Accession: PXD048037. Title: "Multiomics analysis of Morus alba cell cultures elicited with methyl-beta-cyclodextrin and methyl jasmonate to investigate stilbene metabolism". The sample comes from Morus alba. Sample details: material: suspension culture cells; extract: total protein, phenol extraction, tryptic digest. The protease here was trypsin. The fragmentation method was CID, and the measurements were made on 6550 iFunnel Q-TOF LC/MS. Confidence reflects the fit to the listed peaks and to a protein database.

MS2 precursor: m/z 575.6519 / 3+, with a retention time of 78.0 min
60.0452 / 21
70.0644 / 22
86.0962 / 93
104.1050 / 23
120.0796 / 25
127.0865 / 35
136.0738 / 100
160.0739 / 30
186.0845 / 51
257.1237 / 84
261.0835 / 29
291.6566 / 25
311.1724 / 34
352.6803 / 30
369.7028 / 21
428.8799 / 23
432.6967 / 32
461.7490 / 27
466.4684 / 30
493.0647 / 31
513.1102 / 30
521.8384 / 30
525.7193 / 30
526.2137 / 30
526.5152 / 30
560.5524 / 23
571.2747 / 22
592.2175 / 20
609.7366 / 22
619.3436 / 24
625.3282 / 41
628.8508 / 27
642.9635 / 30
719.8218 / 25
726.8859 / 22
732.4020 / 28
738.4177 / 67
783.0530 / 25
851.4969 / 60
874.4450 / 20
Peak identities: 625.3282 y5, 738.4177 y6 +I, 851.4969 y7 +L, 186.0845 b2 +AN, 257.1237 b3 +A, 874.4450 b9, 60.0452 immonium S, 86.0962 immonium L/I, 136.0738 immonium Y
Top hit: ANAVALGNYLISKGYK(carb) (0.35) or ANAVALGNYLISK(carb)GYK (0.05)
Neutral mass: 1723.934 Da